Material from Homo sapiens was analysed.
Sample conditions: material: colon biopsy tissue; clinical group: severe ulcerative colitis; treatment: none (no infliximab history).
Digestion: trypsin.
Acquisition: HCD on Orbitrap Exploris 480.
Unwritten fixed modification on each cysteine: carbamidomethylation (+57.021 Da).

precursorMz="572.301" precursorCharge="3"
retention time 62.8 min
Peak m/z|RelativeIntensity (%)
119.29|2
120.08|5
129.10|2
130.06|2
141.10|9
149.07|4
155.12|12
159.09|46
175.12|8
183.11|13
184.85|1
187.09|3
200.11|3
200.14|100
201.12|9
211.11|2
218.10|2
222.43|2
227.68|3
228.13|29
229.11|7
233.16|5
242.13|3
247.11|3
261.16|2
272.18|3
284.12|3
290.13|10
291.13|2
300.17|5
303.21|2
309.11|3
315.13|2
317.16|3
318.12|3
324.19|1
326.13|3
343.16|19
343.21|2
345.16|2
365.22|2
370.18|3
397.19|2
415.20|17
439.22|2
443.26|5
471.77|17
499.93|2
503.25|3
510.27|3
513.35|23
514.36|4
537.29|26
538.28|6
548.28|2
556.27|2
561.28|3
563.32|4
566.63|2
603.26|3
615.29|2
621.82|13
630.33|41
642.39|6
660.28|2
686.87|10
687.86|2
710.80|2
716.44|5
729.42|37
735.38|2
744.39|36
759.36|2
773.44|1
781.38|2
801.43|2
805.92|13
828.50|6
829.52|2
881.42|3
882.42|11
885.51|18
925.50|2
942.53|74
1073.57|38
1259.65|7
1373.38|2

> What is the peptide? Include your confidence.
NIDIWMGGVSEPLKR
Confidence in the match: near certain

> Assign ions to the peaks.
175.12: y1+, 303.21: y2+, 513.35: y4+, 642.39: y5+, 729.42: y6+, 365.22: y6++, 828.50: y7+, 885.51: y8+, 443.26: y8++, 942.53: y9+, 471.77: y9++, 1073.57: y10+, 537.29: y10++, 1259.65: y11+, 630.33: y11++, 686.87: y12++, 744.39: y13++, 228.13: b2+, 343.16: b3+, 925.50: y9-NH3+, 621.82: y11-NH3++, 735.38: y13-H2O++, 211.11: b2-NH3+, 326.13: b3-NH3+, 439.22: b4-NH3+, 200.14: a2+, 566.63: p-NH3+++, 272.18: IW-CO internal, 290.13: WM-CO internal, 300.17: IW internal, 318.12: WM internal, 345.16: MGGV internal, 415.20: DIW internal, 159.09: imm. W

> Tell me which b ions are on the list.
b2 and b3.

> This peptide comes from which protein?
Myeloperoxidase (MPO, P05164), residues 639 to 653.

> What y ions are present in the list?
y1, y2, y4, y5, y6, y7, y8, y9, y10, y11, y12 and y13.

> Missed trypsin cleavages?
Yes: after K14 (1 in all).